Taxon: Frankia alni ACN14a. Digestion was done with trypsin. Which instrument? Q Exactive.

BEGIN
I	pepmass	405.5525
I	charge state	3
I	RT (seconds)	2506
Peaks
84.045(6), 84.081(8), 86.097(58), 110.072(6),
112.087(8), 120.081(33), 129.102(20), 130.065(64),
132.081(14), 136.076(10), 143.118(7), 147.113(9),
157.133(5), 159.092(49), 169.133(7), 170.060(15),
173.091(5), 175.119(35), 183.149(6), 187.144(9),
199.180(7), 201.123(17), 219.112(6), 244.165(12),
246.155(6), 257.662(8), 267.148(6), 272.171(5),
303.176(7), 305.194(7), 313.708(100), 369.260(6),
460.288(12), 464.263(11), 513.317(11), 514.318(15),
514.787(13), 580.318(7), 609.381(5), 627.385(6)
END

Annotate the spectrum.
[(175.119, "y1 +R"), (313.708, "y5²⁺"), (464.263, "y7²⁺ +WD"), (514.787, "y8²⁺ +T"), (609.381, "y5-NH3"), (305.194, "y5-NH3²⁺"), (112.087, "imm. R-NH3"), (159.092, "imm. W")]

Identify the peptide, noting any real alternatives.
WTWDPVVRR - almost certain

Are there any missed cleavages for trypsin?
After R8; 1 in total.

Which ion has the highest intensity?
At m/z 313.708 the ion is y5²⁺, which denotes the last 5 residues (PVVRR), charge 2+.

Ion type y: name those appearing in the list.
y1, y5, y7 and y8.